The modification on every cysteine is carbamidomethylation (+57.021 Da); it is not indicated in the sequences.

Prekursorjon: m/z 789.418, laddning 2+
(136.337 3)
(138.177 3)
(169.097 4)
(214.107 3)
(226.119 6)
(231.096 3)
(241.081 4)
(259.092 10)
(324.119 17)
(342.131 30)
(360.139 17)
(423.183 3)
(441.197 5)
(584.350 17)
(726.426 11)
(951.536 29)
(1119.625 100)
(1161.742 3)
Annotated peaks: y6 = 584.35; y8 = 726.43; y10 = 951.54; y12 = 1119.63; b2 = 259.09; b3 = 360.14; b2-H2O = 241.08; b3-H2O = 342.13; b4-H2O = 441.20; a2 = 231.10; PA internal = 169.10; PQ internal = 226.12
Shortlist: {"EETVPAPQAAPAGLAR": "90%"}
PTMs: none
Intensity explained: 88%
Cleavages seen: 6 of 15
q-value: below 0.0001
Observed mass: 1576.821 Da

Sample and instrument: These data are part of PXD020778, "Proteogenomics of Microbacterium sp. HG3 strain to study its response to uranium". Sample organism: Microbacterium sp. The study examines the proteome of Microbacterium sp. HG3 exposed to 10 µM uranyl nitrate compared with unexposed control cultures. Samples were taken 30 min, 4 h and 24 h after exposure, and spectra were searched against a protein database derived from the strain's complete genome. Sample details: strain: HG3. Proteins were cut into peptides with trypsin. Instrument for these spectra: Q Exactive HF.